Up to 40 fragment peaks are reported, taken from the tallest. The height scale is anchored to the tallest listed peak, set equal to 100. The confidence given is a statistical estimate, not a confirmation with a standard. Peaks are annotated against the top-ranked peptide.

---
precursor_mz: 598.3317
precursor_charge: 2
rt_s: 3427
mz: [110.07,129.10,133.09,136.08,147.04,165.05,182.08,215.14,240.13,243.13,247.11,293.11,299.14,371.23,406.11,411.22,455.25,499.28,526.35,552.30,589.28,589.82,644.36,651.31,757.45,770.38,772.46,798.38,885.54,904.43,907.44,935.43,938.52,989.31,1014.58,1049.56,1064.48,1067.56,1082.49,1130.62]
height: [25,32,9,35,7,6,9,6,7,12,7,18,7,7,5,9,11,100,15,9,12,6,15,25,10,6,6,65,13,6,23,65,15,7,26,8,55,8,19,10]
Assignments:
y1 182.08
y4 552.30
y8 938.52
y9 1067.56
b3 371.23
b6 644.36
b7 772.46
b8 885.54
b9 1014.58
y2-H2O 293.11
y9-H2O 1049.56
b2-H2O 240.13
parent-NH3++ 589.82
imm Y 136.08
Peptide: KELSSVKLEY
Confidence: 0.99
Modifications: none
Formula: C54H90N12O18
Monoisotopic mass: 1194.6496 Da
Matched intensity: 25%
From protein: Kinesin-like protein KIF15 (KIF15, Q9NS87)
Position in protein: 812-821
Protein's organism: Homo sapiens
Neutral mass: 1194.649 Da
Probable second peptide in the scan: RYTTEFHEL/2 at m/z 598.29, with b5 651.31, b6 798.38, b7 935.43, b8 1064.48

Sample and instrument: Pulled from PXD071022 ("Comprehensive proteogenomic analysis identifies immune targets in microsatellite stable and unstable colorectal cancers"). Organism(s): Homo sapiens. The sample: material: primary tumor tissue (sigmoid colon); clinical group: colon adenocarcinoma; extract: HLA class I peptides (W6/32 immunoprecipitation). No protease was added before measurement. Acquisition was done on Orbitrap Ascend.